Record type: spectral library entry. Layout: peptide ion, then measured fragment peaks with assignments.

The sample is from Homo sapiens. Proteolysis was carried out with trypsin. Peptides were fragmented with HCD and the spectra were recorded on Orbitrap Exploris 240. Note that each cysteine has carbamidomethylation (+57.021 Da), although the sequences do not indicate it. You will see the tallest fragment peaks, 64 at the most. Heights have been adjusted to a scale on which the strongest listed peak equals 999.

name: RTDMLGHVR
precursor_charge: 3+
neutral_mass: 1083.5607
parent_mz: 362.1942
104.053 <251> imm(M)
110.071 <257> imm(H)
112.087 <37> imm(R-17)
115.087 <23>
120.081 <57>
129.066 <17>
129.102 <178>
130.086 <54>
130.097 <16>
136.076 <25>
143.118 <19> int LG-28
147.113 <100>
149.023 <24>
157.097 <28>
157.108 <18> y1-18
158.092 <44> y1-17
162.774 <27>
167.092 <33> int GH-28
171.111 <17> int LG
175.119 <266> y1
178.060 <35>
189.105 <34>
195.087 <157> int GH
201.124 <17>
206.126 <151> y3^2+
209.139 <20> int HV-28
217.136 <29>
234.637 <101> y4^2+
237.133 <18> int HV
257.160 <43> y2-17
258.156 <25> b2
274.187 <234> y2
284.173 <16>
291.178 <20> y5^2+
294.155 <59> int GHV
301.196 <59>
329.156 <24> b6-17^2+
345.150 <21>
353.711 <24>
356.156 <43> b3-17
373.182 <999> b3
378.197 <15>
379.627 <15>
394.220 <17> y3-17
398.211 <16>
411.245 <169> y3
416.223 <71>
433.229 <16>
451.238 <60> y4-17
468.267 <648> y4
476.229 <38> a4
487.196 <19> b4-17
504.222 <499> b4
506.217 <28>
522.303 <22>
581.352 <111> y5
589.310 <31> a5
591.333 <20>
595.341 <39>
610.370 <18>
617.309 <34> b5
646.334 <22> a6
674.327 <94> b6
812.428 <16>
$$$$
Posterior probability: 99%

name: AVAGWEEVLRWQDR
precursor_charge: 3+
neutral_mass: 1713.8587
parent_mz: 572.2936
101.071 <19> imm(Q)
104.053 <25>
110.071 <28>
112.087 <25> imm(R-17)
120.081 <46>
129.102 <72>
130.065 <31>
130.086 <21>
131.082 <21>
132.081 <29>
136.076 <44>
143.118 <731> a2
147.113 <36>
154.086 <41>
158.092 <20> y1-17
159.091 <243> imm(W)
170.060 <23>
171.113 <332> b2
175.119 <255> y1
187.086 <38>
212.103 <35>
216.114 <26> int GW-28
235.074 <26>
242.149 <30> b3
244.109 <46> int GW
260.196 <28>
278.098 <34>
306.093 <23>
314.152 <26>
315.145 <33> int WQ
358.152 <20>
467.159 <24>
486.771 <60> y7^2+
507.265 <29>
516.296 <109>
533.307 <63>
551.292 <87> y8^2+
578.301 <38>
586.284 <20>
604.282 <45> y4
606.809 <19> y9-18^2+
615.815 <126> y9^2+
632.375 <66>
708.853 <113> y10^2+
725.373 <63>
737.365 <353> y11^2+
743.365 <26>
764.376 <31> y12-17^2+
772.883 <999> y12^2+
795.437 <34>
800.445 <94>
822.421 <19> y13^2+
838.454 <61>
856.441 <47> y6-17
910.463 <65>
941.477 <20>
955.509 <24> y7-17
964.478 <49>
986.520 <26>
989.478 <30>
1084.543 <26> y8-17
1213.593 <30> y9-17
1299.599 <24>
1370.646 <67>
$$$$
Posterior probability: 99%

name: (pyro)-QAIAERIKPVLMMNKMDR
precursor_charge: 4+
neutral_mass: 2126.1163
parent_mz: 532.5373
104.053 <118> imm(M)
110.071 <256>
120.081 <999>
129.102 <477>
130.086 <120>
136.075 <240>
147.113 <130>
157.133 <118>
167.055 <65>
169.133 <219>
175.118 <272> y1
185.164 <105>
186.124 <76>
197.128 <177>
199.181 <110>
201.123 <76>
213.087 <51>
213.160 <64>
219.149 <455>
225.043 <83>
226.118 <83>
235.144 <103>
237.134 <82>
239.095 <185>
247.144 <109>
268.165 <75> a3
296.160 <78> b3
299.061 <72>
307.678 <54>
310.212 <104> int PVL
350.218 <173>
421.185 <155> y3
500.284 <68>
519.749 <54> y8^2+
522.302 <59>
527.327 <82> int ERIK
549.278 <100> y4
559.804 <55>
560.312 <65>
568.815 <154>
577.323 <220>
593.836 <96>
598.368 <114>
605.986 <63>
611.326 <82> y15^3+
614.344 <67>
617.811 <54> y10^2+
618.311 <62> y10^2+ isotope
633.847 <54>
635.383 <78>
636.386 <96>
641.407 <51>
652.338 <80> b6
663.318 <130> y5
674.881 <87>
675.397 <117>
693.888 <112>
794.360 <99> y6
794.485 <50>
893.512 <81> b8
925.398 <71> y7
926.397 <73> y7 isotope
999.558 <232>
1038.487 <87> y8
$$$$
Posterior probability: 99%

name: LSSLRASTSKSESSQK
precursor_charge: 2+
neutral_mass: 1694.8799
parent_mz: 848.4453
129.102 <233> y1-18
141.621 <59>
162.765 <84>
173.128 <94> a2
240.134 <87>
257.160 <157> y2-18
258.142 <137> y2-17
270.145 <81> b3-18
275.170 <84> y2
362.204 <124> y3
389.895 <75>
431.104 <65>
449.233 <312> y4
509.234 <80>
557.340 <129> b5
628.376 <94> b6
665.307 <255> y6
704.868 <83> y13^2+
719.879 <102>
744.726 <79>
748.883 <120>
753.383 <97>
766.388 <104> b15-18^2+
766.890 <144> b15-18^2+ isotope
775.392 <285> b15^2+
784.389 <319>
797.312 <92>
830.431 <101>
830.937 <183>
833.943 <88>
839.439 <769> parent-18^2+
839.937 <999> parent-17^2+
850.134 <74>
861.245 <68>
903.486 <94> b9
920.510 <134>
1031.579 <255> b10
1219.656 <152> a12
1247.650 <232> b12
1404.704 <113> b14-17
1422.729 <147>
$$$$
Posterior probability: 99%

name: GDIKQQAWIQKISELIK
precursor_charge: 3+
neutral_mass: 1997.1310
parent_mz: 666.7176
101.071 <90> imm(Q)
120.081 <144>
129.102 <999> y1-18
130.065 <95>
130.086 <216> y1-17
136.076 <55>
147.113 <304> y1
159.091 <438> imm(W)
167.055 <110>
225.042 <76>
239.094 <89>
239.150 <76>
240.133 <119>
242.149 <45> int IQ
242.185 <96> y2-18
257.159 <59> int KQ
260.196 <125> y2
261.159 <116>
272.174 <46>
285.010 <49>
299.061 <59>
330.166 <109> int ISE
355.069 <161>
359.028 <772>
370.246 <56> int IKQ
373.281 <62> y3
404.181 <75>
429.087 <140>
443.251 <85> int ISEL
470.796 <67> y8-18^2+
471.291 <89> y8-17^2+
497.210 <60>
524.282 <53> b5-18
542.290 <52> b5
571.346 <70> y5-18
589.356 <144> y5
609.700 <115>
632.280 <114>
642.337 <59>
670.352 <66> b6
682.377 <47>
684.431 <56> y6-18
699.401 <44>
702.439 <199> y6
720.414 <49> y12-17^2+
724.358 <55> b7-17
728.923 <42> y12^2+
741.387 <186> b7
755.414 <45>
775.441 <54>
783.954 <82> y13-18^2+
784.450 <154> y13-17^2+
792.962 <78> y13^2+
793.452 <66>
794.476 <60>
812.490 <62>
813.445 <47> b14^2+
830.532 <182> y7
857.007 <67> y14^2+
927.468 <121> b8
941.574 <76> y8-17
958.594 <141> y8
1040.544 <58> b9
1071.684 <64> y9
$$$$
Posterior probability: 99%

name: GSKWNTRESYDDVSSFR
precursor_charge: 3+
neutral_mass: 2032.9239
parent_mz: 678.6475
104.053 <27>
110.071 <41>
120.081 <67> imm(F)
129.102 <999>
136.075 <106> imm(Y)
145.060 <28> b2
158.092 <29> y1-17
159.091 <86> imm(W)
175.119 <131> y1
198.123 <37> int SK-18
208.108 <25>
216.134 <63> int SK
238.117 <29>
240.134 <25>
255.144 <107> b3-18
273.155 <40> b3
305.160 <26> y2-17
312.164 <27>
343.207 <25>
409.219 <37> y3
441.224 <54> b4-18
459.232 <47> b4
496.249 <183> y4
588.264 <52>
591.285 <35>
595.318 <245> y5
599.256 <137>
599.769 <47>
624.947 <48>
625.290 <52>
630.627 <90> y15^3+
634.286 <25>
659.634 <30>
662.797 <30> b11^2+
666.969 <48>
670.353 <29>
670.857 <75>
672.641 <57> parent-18^3+
672.979 <110> parent-18^3+ isotope
681.309 <28>
710.343 <172> y6
711.338 <53>
720.313 <32> b12^2+
731.331 <83> y12^2+
779.842 <46> y13-17^2+
780.345 <61> y13-17^2+ isotope
788.353 <338> y13^2+
825.369 <99> y7
857.378 <23>
864.364 <25>
867.377 <24>
872.383 <32> y14-18^2+
872.881 <71> y14-17^2+
881.393 <767> y14^2+
887.904 <24>
936.922 <42> y15-17^2+
937.411 <37>
945.428 <38> y15^2+
945.937 <57> y15^2+ isotope
981.391 <34>
988.439 <39> y8
1052.434 <45>
1075.457 <40> y9
1167.464 <102>
$$$$
Posterior probability: 99%